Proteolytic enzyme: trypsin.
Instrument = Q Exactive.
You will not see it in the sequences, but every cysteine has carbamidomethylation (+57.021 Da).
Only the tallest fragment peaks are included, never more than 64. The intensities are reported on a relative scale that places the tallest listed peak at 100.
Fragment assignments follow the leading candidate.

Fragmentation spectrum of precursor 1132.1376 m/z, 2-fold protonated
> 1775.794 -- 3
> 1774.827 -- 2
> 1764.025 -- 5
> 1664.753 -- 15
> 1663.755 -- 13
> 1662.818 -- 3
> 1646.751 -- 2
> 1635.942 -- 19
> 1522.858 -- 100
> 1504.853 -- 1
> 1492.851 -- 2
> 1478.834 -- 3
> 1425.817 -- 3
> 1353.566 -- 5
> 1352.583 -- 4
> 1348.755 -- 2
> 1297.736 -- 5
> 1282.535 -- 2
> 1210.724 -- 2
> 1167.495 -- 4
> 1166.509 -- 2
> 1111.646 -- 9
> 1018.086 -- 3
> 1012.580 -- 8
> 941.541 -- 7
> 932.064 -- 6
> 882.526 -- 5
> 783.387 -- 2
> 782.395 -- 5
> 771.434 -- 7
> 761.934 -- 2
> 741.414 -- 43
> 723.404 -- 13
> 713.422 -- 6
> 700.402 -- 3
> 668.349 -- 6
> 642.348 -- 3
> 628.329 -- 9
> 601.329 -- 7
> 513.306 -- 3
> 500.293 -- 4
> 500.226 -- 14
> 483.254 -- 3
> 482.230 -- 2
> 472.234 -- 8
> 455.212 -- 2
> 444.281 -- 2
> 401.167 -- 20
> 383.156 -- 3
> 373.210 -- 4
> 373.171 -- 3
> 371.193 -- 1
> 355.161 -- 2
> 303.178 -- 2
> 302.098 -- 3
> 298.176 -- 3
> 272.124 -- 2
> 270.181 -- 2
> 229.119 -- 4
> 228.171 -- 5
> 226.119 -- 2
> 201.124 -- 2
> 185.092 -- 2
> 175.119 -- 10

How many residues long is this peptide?
Residues: 22.

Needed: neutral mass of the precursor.
Using (m/z − 1.00728) × 2, the mass is 2262.261 Da.

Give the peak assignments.
175.119 -> y1 +R, 601.329 -> y5, 700.402 -> y6 +V, 771.434 -> y7 +A, 941.541 -> y9 +GI, 1012.580 -> y10 +A, 1111.646 -> y11 +V, 1210.724 -> y12 +V, 1297.736 -> y13 +S, 1425.817 -> y14 +Q, 1522.858 -> y15 +P, 761.934 -> y15^2+, 1635.942 -> y16 +L, 882.526 -> y17^2+ +K, 932.064 -> y18^2+ +V, 1018.086 -> y20^2+ +GD, 229.119 -> b2 +VE, 401.167 -> b4 +GD, 500.226 -> b5 +V, 628.329 -> b6 +K, 741.414 -> b7 +L, 1492.851 -> b15, 483.254 -> y4-NH3, 1504.853 -> y15-H2O, 383.156 -> b4-H2O, 482.230 -> b5-H2O, 723.404 -> b7-H2O, 201.124 -> a2, 373.171 -> a4, 713.422 -> a7, 226.119 -> int. PQ, 228.171 -> int. VK, 270.181 -> int. VVA, 272.124 -> int. GDV, 298.176 -> int. VTP, 302.098 -> int. EGD

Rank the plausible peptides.
1) VEGDVKLPQSVVAGIAVTPLDR (0.99)